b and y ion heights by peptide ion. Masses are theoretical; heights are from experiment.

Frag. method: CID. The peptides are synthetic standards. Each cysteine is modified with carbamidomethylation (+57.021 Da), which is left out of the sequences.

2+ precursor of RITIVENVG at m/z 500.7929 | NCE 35
413.743(100) <b7(2+)>|418.193(20) <y4>
463.277(999) <b8(2+)>|484.324(20) <b4>
583.393(50) <b5>|630.346(20) <y6>
712.435(30) <b6>|826.478(130) <b7>

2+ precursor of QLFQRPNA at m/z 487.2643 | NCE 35
204.098(20) <y2>|229.130(100) <y4(2+)>
242.150(320) <b2>|293.159(30) <y5(2+)>
301.151(440) <y3>|366.693(579) <y6(2+)>
385.719(30) <b6(2+)>|389.218(160) <b3>
423.235(40) <y7(2+)>|442.741(100) <b7(2+)>
457.252(999) <y4>|517.277(40) <b4>
585.310(450) <y5>|673.378(70) <b5>
732.379(519) <y6>|770.431(10) <b6>
845.463(10) <y7>

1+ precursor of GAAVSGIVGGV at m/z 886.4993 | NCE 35
331.198(30) <y4>|386.203(20) <b5>
443.225(40) <b6>|444.282(30) <y5>
501.303(80) <y6>|556.309(629) <b7>
588.335(180) <y7>|655.377(999) <b8>
687.404(110) <y8>|712.399(559) <b9>
758.441(80) <y9>|769.420(799) <b10>

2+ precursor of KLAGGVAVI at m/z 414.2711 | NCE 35
132.102(200) <y1>|185.626(10) <b4(2+)>
214.137(80) <b5(2+)>|231.170(320) <y2>
242.186(40) <b2>|299.190(40) <b7(2+)>
302.207(70) <y3>|313.223(50) <b3>
348.724(420) <b8(2+)>|370.245(30) <b4>
401.276(50) <y4>|427.266(30) <b5>
515.319(50) <y6>|526.335(140) <b6>
586.356(40) <y7>|597.372(599) <b7>
696.440(999) <b8>|699.440(10) <y8>

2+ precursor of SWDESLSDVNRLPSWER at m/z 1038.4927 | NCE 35
577.273(103) <y4>|578.815(310) <y9(2+)>
605.220(34) <b5>|636.328(69) <y10(2+)>
674.326(448) <y5>|701.833(69) <b12(2+)>
718.304(69) <b6>|736.386(69) <y12(2+)>
750.360(34) <b13(2+)>|779.902(413) <y13(2+)>
787.410(241) <y6>|805.336(69) <b7>
844.424(999) <y14(2+)>|886.916(34) <b15(2+)>
901.937(172) <y15(2+)>|920.363(138) <b8>
943.511(172) <y7>|951.437(138) <b16(2+)>
994.977(448) <y16(2+)>|1019.432(551) <b9>
1057.554(34) <y8>|1133.475(34) <b10>
1156.622(310) <y9>|1271.649(69) <y10>
1289.576(276) <b11>|1358.681(69) <y11>
1402.660(276) <b12>|1471.765(34) <y12>
1901.866(241) <b16>

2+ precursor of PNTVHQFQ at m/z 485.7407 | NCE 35
147.076(260) <y1>|212.103(280) <b2>
294.145(569) <y2>|313.151(180) <b3>
339.172(250) <b6(2+)>|412.219(340) <b4>
422.203(380) <y3>|437.214(40) <y7(2+)>
549.278(639) <b5>|559.262(639) <y4>
658.331(190) <y5>|677.337(599) <b6>
759.378(779) <y6>|824.405(999) <b7>
873.421(240) <y7>

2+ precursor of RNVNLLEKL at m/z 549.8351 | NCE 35
242.635(10) <b4(2+)>|260.197(180) <y2>
271.151(10) <b2>|299.177(10) <b5(2+)>
355.719(30) <b6(2+)>|370.220(20) <b3>
389.239(60) <y3>|414.763(20) <y7(2+)>
420.240(30) <b7(2+)>|471.785(60) <y8(2+)>
484.263(280) <b4>|502.324(60) <y4>
597.347(200) <b5>|615.408(20) <y5>
710.431(539) <b6>|839.473(999) <b7>
942.562(10) <y8>|967.568(60) <b8>

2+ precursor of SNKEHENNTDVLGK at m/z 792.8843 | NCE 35
317.218(338) <y3>|330.177(81) <b3>
416.287(532) <y4>|459.220(403) <b4>
527.731(16) <b9(2+)>|531.314(129) <y5>
563.778(48) <y10(2+)>|585.245(161) <b10(2+)>
596.279(354) <b5>|632.361(210) <y6>
634.779(177) <b11(2+)>|691.321(387) <b12(2+)>
692.347(741) <y12(2+)>|719.831(322) <b13(2+)>
725.321(338) <b6>|746.404(177) <y7>
749.368(97) <y13(2+)>|839.364(81) <b7>
860.447(500) <y8>|953.407(129) <b8>
989.490(532) <y9>|1054.455(113) <b9>
1126.549(999) <y10>|1169.482(644) <b10>
1255.591(403) <y11>|1268.550(532) <b11>
1381.634(580) <b12>|1383.686(177) <y12>
1438.656(81) <b13>

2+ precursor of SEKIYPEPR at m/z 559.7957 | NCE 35
175.119(30) <y1>|217.082(20) <b2>
272.172(140) <y2>|345.177(120) <b3>
387.711(10) <y6(2+)>|401.214(20) <y3>
451.758(440) <y7(2+)>|458.261(500) <b4>
472.740(30) <b8(2+)>|498.267(519) <y4>
516.280(80) <y8(2+)>|621.324(290) <b5>
661.330(999) <y5>|718.377(20) <b6>
774.414(500) <y6>|847.420(130) <b7>
902.509(50) <y7>|944.472(30) <b8>

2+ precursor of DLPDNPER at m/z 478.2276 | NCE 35
229.118(80) <b2>|364.172(999) <y6(2+)>
401.214(20) <y3>|555.241(10) <b5>
630.284(10) <y5>|727.337(290) <y6>

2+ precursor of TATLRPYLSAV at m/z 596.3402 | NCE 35
173.092(20) <b2>|274.140(100) <b3>
387.224(120) <b4>|403.232(160) <y7(2+)>
459.774(50) <y8(2+)>|502.282(10) <b9(2+)>
510.298(60) <y9(2+)>|545.816(20) <y10(2+)>
552.303(20) <y5>|805.457(999) <y7>
918.541(70) <y8>|1019.588(100) <y9>

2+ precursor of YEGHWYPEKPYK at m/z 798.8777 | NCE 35
310.176(50) <y2>|350.135(10) <b3>
381.213(80) <y6(2+)>|407.229(330) <y3>
467.198(20) <b7(2+)>|487.194(190) <b4>
535.324(300) <y4>|555.785(20) <y8(2+)>
595.767(30) <b9(2+)>|624.314(160) <y9(2+)>
644.293(70) <b10(2+)>|652.825(490) <y10(2+)>
664.366(30) <y5>|673.273(470) <b5>
717.346(80) <y11(2+)>|725.825(120) <b11(2+)>
761.419(969) <y6>|836.336(999) <b6>
924.483(759) <y7>|933.389(40) <b7>
1062.432(290) <b8>|1110.562(639) <y8>
1190.526(360) <b9>|1247.621(10) <y9>
1287.579(20) <b10>|1304.642(40) <y10>
1450.643(50) <b11>